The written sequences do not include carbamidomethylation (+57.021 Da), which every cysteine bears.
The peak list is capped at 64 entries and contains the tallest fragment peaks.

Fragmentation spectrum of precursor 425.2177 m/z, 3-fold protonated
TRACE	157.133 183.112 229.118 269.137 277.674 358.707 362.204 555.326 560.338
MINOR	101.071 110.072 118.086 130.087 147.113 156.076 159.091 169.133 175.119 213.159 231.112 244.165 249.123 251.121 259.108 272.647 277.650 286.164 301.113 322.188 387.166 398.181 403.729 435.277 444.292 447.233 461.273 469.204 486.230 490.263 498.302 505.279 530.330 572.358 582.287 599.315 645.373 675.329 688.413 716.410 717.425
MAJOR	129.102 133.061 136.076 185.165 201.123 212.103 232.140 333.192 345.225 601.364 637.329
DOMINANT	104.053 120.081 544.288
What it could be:
- GKDNALMPNWK (99%)
Modifications: none | Monoisotopic mass: 1272.6285 Da | Share of listed intensity explained: 34% | Backbone bonds with an ion: 6 of 10 | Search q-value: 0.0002 | Organism: Nematostella vectensis | Residues the ladder does not order: G1-A5
Peaks accounted for: y1 (147.113) | y2 (333.192) | y3 (447.233) | y4 (544.288) | y4^2 (272.647) | y5 (675.329) | b5 (486.230) | b6 (599.315) | y1-H2O (129.102) | y1-NH3 (130.087) | b5-NH3 (469.204) | b6-NH3 (582.287) | int. DNA (301.113) | int. PNW (398.181) | imm. M (104.053) | imm. W (159.091)

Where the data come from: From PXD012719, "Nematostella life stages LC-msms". The analysed material came from Nematostella vectensis. Proteolysis: trypsin. Mass spectrometer: Q Exactive. Fragmentation method: HCD.